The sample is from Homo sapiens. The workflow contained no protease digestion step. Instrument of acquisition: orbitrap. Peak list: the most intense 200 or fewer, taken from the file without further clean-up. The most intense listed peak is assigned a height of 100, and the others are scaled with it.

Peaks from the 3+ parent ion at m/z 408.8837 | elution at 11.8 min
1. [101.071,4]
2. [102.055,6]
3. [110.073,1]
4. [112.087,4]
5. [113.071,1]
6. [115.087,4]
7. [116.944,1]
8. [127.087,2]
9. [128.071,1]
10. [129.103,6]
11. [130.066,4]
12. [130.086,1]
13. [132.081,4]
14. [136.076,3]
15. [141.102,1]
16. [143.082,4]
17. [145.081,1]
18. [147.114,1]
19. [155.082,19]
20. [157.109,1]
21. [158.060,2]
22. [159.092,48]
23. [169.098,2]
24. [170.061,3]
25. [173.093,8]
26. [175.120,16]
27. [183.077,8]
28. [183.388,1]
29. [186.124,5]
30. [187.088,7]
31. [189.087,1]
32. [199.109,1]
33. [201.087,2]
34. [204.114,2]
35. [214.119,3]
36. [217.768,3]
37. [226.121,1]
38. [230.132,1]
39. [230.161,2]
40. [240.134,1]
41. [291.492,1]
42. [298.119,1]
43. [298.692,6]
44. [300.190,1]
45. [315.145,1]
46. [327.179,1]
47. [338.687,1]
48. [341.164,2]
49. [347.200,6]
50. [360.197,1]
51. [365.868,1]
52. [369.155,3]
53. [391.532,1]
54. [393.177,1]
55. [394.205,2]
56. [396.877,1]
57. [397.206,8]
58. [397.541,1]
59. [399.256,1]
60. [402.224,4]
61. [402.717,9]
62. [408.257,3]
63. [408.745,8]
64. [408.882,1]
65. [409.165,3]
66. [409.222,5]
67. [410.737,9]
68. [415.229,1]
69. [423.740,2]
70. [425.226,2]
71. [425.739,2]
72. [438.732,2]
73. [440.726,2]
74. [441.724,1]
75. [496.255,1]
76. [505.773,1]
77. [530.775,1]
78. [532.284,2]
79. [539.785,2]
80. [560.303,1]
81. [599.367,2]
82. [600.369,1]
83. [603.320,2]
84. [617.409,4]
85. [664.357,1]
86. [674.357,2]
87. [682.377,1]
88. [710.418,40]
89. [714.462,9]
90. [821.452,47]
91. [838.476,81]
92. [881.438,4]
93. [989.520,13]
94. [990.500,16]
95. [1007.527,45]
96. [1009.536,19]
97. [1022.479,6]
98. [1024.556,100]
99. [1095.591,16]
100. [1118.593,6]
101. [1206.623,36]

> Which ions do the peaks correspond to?
175.120 y1 +R, 230.161 y3 2+ +KR, 298.692 y4 2+ +H, 710.418 y5 +N, 838.476 y6 +Q, 1024.556 y7 +W, 1095.591 y8 +A, 365.868 y8 3+, 201.087 b2 +EA, 157.109 y1-H2O, 347.200 y5-NH3 2+, 821.452 y6-NH3, 1007.527 y7-NH3, 539.785 y8-NH3 2+, 183.077 b2-H2O, 369.155 b3-H2O, 102.055 a1, 173.093 a2, 408.882 precursor 3+, 315.145 internal WQ, 101.071 Q immonium, 110.073 H immonium, 112.087 R-NH3 immonium, 159.092 W immonium

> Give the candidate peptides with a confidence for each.
EAWQNHKRR (0.99)